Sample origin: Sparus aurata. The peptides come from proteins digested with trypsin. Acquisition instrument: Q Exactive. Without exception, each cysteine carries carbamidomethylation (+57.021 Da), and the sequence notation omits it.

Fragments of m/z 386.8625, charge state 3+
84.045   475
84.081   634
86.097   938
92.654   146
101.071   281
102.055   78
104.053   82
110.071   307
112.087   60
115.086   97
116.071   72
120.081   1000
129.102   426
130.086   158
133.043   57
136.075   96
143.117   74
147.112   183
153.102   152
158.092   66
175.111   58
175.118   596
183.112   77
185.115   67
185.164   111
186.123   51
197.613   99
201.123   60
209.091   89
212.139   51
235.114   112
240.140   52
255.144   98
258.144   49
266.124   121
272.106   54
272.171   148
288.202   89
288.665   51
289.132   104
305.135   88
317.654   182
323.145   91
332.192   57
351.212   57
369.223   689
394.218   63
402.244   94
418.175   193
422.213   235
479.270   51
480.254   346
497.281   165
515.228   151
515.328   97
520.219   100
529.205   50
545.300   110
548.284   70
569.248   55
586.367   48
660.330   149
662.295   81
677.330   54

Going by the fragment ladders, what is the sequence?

The 3+ precursor ion, m/z 386.8625, has neutral mass 1157.566 Da.

y ladder from the C-terminus, baseline water + proton = 19.018:
y1 175.118: +156.100 = R
y2 272.171: +97.053 = P
y3 369.223: +97.052 = P
y4 497.281: +128.058 = Q
Subtract the last y ion from the whole peptide (MH+): 661.29 = a gap that this step does not resolve

b ladder from the N-terminus, baseline proton = 1.007:
b2 289.132: +288.125 = a gap, perhaps C(+57.02) + K
b3 418.175: +129.043 = E
b4 515.228: +97.053 = P
b5 662.295: +147.067 = F

Partial sequence: {288.125}EPFQPPR.

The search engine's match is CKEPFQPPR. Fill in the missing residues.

- C[+57.0215]K: calculated 288.126, observed 288.125
Peptide mass: 1157.565 Da (calculated).

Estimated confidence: very strong
Fragment matches:
- immonium F, 120.08
- y3, 369.22
- immonium K-NH3, 84.08
- y1, 175.12
- immonium E-H2O, 84.05
- y4-NH3, 480.25
- immonium Q, 101.07
- b3, 418.18
- y4, 497.28
- b4, 515.23
- y2, 272.17
- b2, 289.13
- y2-NH3, 255.14
- b5, 662.30
- immonium E, 102.06
- y3 2+, 185.12
- y1-NH3, 158.09
- immonium R-NH3, 112.09
- a1, 133.04
- y3-H2O, 351.21
- b2-NH3, 272.11
- y4-H2O, 479.27